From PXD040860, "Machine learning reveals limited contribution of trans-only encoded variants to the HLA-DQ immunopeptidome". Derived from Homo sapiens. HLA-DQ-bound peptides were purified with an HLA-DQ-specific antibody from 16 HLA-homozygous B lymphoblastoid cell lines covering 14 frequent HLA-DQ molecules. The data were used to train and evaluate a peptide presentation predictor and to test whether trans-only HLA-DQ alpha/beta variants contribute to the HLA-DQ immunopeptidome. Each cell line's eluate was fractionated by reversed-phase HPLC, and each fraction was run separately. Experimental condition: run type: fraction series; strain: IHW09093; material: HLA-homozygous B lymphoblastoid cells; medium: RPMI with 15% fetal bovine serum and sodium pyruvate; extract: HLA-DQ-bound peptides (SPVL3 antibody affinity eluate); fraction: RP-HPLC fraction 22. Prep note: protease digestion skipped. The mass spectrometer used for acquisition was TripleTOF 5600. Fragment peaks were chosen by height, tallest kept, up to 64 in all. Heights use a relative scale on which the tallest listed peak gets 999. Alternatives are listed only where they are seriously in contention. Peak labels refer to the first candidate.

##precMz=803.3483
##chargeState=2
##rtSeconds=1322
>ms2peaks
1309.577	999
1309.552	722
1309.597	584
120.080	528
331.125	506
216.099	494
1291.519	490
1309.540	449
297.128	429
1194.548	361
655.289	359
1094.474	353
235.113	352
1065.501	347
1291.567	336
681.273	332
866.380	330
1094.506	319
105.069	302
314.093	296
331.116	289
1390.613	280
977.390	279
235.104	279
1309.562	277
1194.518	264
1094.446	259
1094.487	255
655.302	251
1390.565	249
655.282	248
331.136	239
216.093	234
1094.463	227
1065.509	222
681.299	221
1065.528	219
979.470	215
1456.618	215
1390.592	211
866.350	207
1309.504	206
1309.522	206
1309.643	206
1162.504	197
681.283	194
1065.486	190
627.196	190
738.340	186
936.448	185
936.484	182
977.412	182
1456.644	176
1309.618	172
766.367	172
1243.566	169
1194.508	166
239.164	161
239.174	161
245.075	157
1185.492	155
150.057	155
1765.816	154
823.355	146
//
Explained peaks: {"y(1)": 150.06, "y(2)": 297.13, "y(8)": 977.41, "y(10)": 1162.50, "y(12)": 1390.59, "b(2)": 216.10, "b(3)": 331.13, "b(7)": 766.37, "b(8)": 823.36, "b(9)": 936.45, "b(10)": 1065.50, "b(11)": 1194.55, "b(12)": 1309.56, "b(12) 2+": 655.29, "b(13)": 1456.64, "b(3)-NH3": 314.09, "b(12)-H2O": 1291.57, "immonium F": 120.08}
Sequence: SQDLGQHGLEEDFM
Estimated confidence: near certain, 99%
Molecular formula: C67H100N18O26S
Mass error: +2.7 ppm
Intensity explained: 30%
Cleavages seen: 11 of 13
From protein: Serglycin (SRGN, P10124)
Location: 144-157
Organism: Homo sapiens
Measured neutral mass: 1604.682 Da
Order taken from the database: S1-Q2, G5-Q6